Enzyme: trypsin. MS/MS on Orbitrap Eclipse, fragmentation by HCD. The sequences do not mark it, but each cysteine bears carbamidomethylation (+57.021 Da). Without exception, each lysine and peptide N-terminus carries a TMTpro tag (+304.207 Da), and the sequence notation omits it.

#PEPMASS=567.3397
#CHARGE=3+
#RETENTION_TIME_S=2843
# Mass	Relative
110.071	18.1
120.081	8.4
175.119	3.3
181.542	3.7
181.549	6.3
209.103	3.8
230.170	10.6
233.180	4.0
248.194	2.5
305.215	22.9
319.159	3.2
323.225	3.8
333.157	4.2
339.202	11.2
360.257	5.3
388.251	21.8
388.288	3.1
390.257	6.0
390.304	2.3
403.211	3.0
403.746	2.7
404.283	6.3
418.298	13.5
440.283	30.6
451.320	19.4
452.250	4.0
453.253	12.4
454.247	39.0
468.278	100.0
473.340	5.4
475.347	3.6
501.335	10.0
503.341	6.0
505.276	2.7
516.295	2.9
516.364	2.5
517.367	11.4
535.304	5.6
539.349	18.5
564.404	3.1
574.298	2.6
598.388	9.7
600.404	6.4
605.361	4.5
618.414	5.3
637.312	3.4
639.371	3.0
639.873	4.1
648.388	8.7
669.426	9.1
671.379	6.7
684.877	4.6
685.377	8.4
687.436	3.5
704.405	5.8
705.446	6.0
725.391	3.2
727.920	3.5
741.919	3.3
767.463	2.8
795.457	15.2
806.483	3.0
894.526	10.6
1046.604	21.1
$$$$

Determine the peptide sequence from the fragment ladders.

The neutral mass of the precursor (m/z 567.3397, 3+) is 1698.997 Da.

Start at 19.018 (water plus a proton) and follow the y series from the C-terminus:
y1 451.320: +432.302 = K(+304.21)
y2 598.388: +147.068 = F
y3 669.426: +71.038 = A
y4 806.483: +137.057 = H
Difference between MH+ and the last y ion: 893.52 = a stretch of undetermined residues

b series, read from the N-terminus, beginning at a proton (1.007):
b2 535.304: +534.297 = possibly E + T, or M + V, after taking off the terminal +304.21
b3 648.388: +113.084 = L/I
b4 795.457: +147.069 = F
b5 894.526: +99.069 = V

Result: [gap 534.297]LFVHAFK, incomplete where a mass is shown. Each L may be isoleucine.

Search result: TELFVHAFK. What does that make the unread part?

- [TMTpro]-TE: calculated 534.297, observed 534.297
The whole peptide comes to 1698.995 Da, against 1698.997 measured.

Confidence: 0.99
Ion assignments: 110.07 immonium H | 120.08 immonium F | 305.22 whole tag | 403.75 y4++ | 451.32 y1 | 516.30 b6++ | 535.30 b2 | 598.39 y2 | 639.37 y8-NH3++ | 639.87 y8-NH3++ 13C | 648.39 b3 | 669.43 y3 | 767.46 a4 | 795.46 b4 | 806.48 y4 | 894.53 b5